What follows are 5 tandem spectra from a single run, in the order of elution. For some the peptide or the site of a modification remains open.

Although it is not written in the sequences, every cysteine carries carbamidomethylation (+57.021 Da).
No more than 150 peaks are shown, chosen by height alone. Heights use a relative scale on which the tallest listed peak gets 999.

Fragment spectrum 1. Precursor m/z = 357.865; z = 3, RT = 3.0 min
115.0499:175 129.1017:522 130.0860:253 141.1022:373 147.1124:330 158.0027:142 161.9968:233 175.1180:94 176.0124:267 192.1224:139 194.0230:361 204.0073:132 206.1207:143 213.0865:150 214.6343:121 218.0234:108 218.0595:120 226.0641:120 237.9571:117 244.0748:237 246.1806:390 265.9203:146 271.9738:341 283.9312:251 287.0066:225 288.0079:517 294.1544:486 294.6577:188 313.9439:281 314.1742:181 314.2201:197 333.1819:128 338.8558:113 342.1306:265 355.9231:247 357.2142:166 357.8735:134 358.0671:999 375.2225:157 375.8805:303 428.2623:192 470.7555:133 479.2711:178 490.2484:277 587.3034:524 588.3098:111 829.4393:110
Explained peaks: 147.11 = y1 +K; 246.18 = y2 +V; 375.22 = y3 +E; 490.25 = y4 +D; 587.30 = y5 +P; 294.15 = y5++; 829.44 = y7 +KN; 129.10 = y1-H2O; 130.09 = y1-NH3; 357.21 = y3-H2O; 342.13 = PDE internal; 294.66 = y5++ M+1; 588.31 = y5 M+1
Interpretation: K[GG]KNPDEVK
How sure: strong
Alternatives: KK[GG]NPDEVK, very weak
Localization is not certain.
Neutral mass: 1070.573 Da

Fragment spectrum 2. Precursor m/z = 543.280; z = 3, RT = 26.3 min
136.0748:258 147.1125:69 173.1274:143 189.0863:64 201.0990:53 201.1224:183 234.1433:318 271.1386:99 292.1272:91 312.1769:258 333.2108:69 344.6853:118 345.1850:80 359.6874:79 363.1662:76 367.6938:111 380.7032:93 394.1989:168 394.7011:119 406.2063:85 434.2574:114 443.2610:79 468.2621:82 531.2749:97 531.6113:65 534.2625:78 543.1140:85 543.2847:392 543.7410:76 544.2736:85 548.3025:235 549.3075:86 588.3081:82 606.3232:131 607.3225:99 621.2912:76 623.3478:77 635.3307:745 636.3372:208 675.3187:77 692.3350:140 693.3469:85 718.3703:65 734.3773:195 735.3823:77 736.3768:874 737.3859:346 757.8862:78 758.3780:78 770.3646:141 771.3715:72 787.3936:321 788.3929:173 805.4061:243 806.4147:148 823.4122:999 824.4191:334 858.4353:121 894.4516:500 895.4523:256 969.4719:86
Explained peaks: 147.11 = y1 +K; 234.14 = y2 +S; 333.21 = y3 +V; 434.26 = y4 +T; 548.30 = y5 +N; 635.33 = y6 +S; 736.38 = y7 +T; 823.41 = y8 +S; 894.45 = y9 +A; 757.89 = y13++; 201.12 = b2 +LS; 443.26 = b3 +K[GG]; 606.32 = b4 +Y; 734.38 = b5 +Q; 367.69 = b5++; 805.41 = b6 +A; 531.27 = y5-NH3; 718.37 = y7-H2O; 359.69 = y7-H2O++; 588.31 = b4-H2O; 787.39 = b6-H2O; 394.20 = b6-H2O++; 173.13 = a2; 189.09 = ST internal; 292.13 = YQ internal; 363.17 = YQA internal; 406.21 = K[GG]Y internal; 534.26 = K[GG]YQ internal; 136.07 = Imm-Y; 394.70 = b6-H2O++ M+1; 549.31 = y5 M+1; 607.32 = b4 M+1; 636.34 = y6 M+1; 735.38 = b5 M+1; 737.39 = y7 M+1; 788.39 = b6-H2O M+1; 806.41 = b6 M+1; 824.42 = y8 M+1; 895.45 = y9 M+1
Interpretation: LSK[GG]YQASTSNTVSK
How sure: very strong
Alternatives: none found
Neutral mass: 1626.818 Da

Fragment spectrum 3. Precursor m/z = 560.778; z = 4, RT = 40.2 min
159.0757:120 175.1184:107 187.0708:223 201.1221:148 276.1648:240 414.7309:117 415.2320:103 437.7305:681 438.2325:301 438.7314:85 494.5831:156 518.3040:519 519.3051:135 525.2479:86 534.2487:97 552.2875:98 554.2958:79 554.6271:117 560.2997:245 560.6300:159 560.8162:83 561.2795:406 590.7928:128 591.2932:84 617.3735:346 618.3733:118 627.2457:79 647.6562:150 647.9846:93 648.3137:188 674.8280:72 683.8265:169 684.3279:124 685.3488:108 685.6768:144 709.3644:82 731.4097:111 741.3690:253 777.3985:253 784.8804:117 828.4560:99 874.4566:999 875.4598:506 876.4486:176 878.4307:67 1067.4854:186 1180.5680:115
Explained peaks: 175.12 = y1 +R; 276.16 = y2 +T; 518.30 = y3 +K[GG]; 617.37 = y4 +V; 777.40 = y5 +C; 874.46 = y6 +P; 437.73 = y6++; 647.66 = y15+++; 685.35 = y16+++ +L; 187.07 = b2 +AD; 683.83 = b12++; 159.08 = a2; 438.23 = y6++ M+1; 438.73 = y6++ M+2; 519.31 = y3 M+1; 618.37 = y4 M+1; 647.98 = y15+++ M+1; 648.31 = y15+++ M+2; 684.33 = b12++ M+1; 685.68 = y16+++ M+1; 875.46 = y6 M+1
Interpretation: ADLGDWHKVNTEPCVK[GG]TR
How sure: strong
Alternatives: none found
Neutral mass: 2239.083 Da

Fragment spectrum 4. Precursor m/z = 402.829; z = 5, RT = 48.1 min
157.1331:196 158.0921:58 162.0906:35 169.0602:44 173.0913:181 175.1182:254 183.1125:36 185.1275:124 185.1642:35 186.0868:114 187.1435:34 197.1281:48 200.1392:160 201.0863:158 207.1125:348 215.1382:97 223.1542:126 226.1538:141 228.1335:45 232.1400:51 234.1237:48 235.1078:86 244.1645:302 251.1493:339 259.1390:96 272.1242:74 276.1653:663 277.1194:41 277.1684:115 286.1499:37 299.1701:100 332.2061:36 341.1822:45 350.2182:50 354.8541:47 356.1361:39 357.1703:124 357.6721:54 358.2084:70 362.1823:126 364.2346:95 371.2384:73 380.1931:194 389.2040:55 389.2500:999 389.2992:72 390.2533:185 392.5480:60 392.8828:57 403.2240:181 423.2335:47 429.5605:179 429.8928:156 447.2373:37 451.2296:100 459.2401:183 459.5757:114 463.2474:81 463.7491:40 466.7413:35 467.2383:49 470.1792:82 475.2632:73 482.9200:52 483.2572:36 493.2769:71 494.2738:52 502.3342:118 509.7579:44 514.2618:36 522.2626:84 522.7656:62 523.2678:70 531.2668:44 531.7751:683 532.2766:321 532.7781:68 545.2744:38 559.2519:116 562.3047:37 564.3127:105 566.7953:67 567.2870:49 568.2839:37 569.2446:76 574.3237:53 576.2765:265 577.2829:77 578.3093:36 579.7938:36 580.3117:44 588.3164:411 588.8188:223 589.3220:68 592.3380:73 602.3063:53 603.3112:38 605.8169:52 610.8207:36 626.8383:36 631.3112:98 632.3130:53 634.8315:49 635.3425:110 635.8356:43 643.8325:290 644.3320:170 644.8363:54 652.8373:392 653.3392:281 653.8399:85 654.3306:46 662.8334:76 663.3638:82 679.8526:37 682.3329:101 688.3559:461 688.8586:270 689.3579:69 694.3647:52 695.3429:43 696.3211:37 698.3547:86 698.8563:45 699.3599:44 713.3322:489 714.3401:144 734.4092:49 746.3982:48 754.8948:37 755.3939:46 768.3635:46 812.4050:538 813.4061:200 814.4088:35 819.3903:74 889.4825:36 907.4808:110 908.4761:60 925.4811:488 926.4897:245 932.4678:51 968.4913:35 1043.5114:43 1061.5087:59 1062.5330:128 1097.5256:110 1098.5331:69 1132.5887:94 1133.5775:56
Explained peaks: 175.12 = y1 +R; 276.17 = y2 +T; 389.25 = y3 +L; 502.33 = y4 +I; 907.48 = y7 +FEE; 635.34 = y10++ +HPK; 185.13 = b2 +LA; 299.17 = b3 +N; 754.89 = b12++; 158.09 = y1-NH3; 259.14 = y2-NH3; 371.24 = y3-H2O; 889.48 = y7-H2O; 626.84 = y10-NH3++; 157.13 = a2; 277.17 = y2 M+1; 390.25 = y3 M+1; 755.39 = b12++ M+1; 908.48 = y7 M+1
Interpretation: LANLSK[GG]HPKFEEILTR
How sure: moderate
Alternatives: LANLSKHPK[GG]FEEILTR, very weak
Localization is not certain.
Neutral mass: 2009.109 Da

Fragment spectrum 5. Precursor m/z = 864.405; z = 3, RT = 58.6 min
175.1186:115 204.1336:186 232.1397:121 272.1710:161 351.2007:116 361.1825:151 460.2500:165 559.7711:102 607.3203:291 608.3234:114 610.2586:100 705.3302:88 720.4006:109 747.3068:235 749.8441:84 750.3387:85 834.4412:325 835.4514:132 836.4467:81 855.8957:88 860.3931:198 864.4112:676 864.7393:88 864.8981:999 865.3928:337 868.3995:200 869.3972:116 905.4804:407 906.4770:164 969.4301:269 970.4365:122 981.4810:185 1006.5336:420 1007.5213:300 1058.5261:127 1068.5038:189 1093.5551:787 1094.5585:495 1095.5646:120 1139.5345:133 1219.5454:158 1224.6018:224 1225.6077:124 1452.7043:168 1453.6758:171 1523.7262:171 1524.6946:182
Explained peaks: 175.12 = y1 +R; 232.14 = y2 +G; 361.18 = y3 +E; 460.25 = y4 +V; 607.32 = y5 +F; 720.40 = y6 +L; 834.44 = y7 +N; 905.48 = y8 +A; 1006.53 = y9 +T; 1093.56 = y10 +S; 1224.60 = y11 +M; 1452.70 = y14 +GGN; 1523.73 = y15 +A; 969.43 = b9; 1068.50 = b10 +V; 1139.53 = b11 +A; 749.84 = b15++; 864.41 = prec+++; 608.32 = y5 M+1; 750.34 = b15++ M+1; 835.45 = y7 M+1; 864.74 = prec+++ M+1; 906.48 = y8 M+1; 970.44 = b9 M+1; 1094.56 = y10 M+1; 1095.56 = y10 M+2; 1225.61 = y11 M+1
Interpretation: M[Oxidation]SDAGKYTVVAGGNMSTANLFVEGR
How sure: strong
Alternatives: none found
Neutral mass: 2590.193 Da

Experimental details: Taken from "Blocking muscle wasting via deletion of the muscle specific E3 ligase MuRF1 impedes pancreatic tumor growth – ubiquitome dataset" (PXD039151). organism=Mus musculus. Tibialis anterior muscles pooled per group (3-6 mice), proteins extracted and trypsin digested, diGly (K-ε-GG) peptides enriched with the PTMScan Ubiquitin Remnant Motif kit, LC-MS/MS on Orbitrap Fusion Lumos. Experimental condition: material: tibialis anterior muscle (pooled); extract: diGly (K-ε-GG) ubiquitin remnant peptide enrichment. The enzyme used for digestion was trypsin. Acquisition details: instrument Orbitrap Fusion Lumos, fragmentation HCD.